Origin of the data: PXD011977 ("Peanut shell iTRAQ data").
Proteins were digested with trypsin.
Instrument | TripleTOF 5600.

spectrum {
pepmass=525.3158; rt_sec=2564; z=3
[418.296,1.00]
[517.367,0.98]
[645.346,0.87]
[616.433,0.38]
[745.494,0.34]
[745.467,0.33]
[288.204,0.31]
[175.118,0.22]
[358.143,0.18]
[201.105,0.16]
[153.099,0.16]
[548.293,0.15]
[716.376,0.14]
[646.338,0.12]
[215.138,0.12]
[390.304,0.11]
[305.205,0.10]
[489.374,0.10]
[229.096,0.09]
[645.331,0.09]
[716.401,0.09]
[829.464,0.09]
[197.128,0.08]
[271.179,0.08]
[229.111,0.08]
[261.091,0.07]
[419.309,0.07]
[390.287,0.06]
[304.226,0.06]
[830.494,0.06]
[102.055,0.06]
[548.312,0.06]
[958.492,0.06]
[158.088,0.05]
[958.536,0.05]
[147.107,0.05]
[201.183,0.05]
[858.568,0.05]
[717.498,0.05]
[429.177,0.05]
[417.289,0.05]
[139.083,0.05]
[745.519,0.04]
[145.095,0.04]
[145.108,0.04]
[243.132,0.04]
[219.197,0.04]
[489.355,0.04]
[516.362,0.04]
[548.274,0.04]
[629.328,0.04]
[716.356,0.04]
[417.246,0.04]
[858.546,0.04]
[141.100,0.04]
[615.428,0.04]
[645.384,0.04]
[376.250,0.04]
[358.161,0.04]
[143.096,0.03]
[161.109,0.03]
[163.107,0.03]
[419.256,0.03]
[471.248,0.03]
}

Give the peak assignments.
* 175.12 = y(1) +R
* 288.20 = y(2) +I
* 417.25 = y(3) +E
* 548.29 = y(4) +M
* 645.35 = y(5) +P
* 716.38 = y(6) +A
* 829.46 = y(7) +L
* 958.49 = y(8) +E
* 418.30 = b(1) +(+304.21)-L
* 517.37 = b(2) +V
* 616.43 = b(3) +V
* 745.47 = b(4) +E
* 858.57 = b(5) +L
* 271.18 = y(2)-NH3
* 471.25 = y(8)-NH3++
* 390.30 = a(1)
* 489.37 = a(2)
* 215.14 = int EL-CO
* 243.13 = int EL
* 261.09 = int ME
* 358.14 = int PME
* 429.18 = int APME
* 102.06 = immonium E

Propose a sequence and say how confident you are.
(+304.21)-LVVELAPMEIR - 99%

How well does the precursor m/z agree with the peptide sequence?
Theoretical m/z 525.3145; mass error +2.5 ppm.

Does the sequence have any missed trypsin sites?
No missed cleavages.

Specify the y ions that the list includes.
y1, y2, y3, y4, y5, y6, y7 and y8.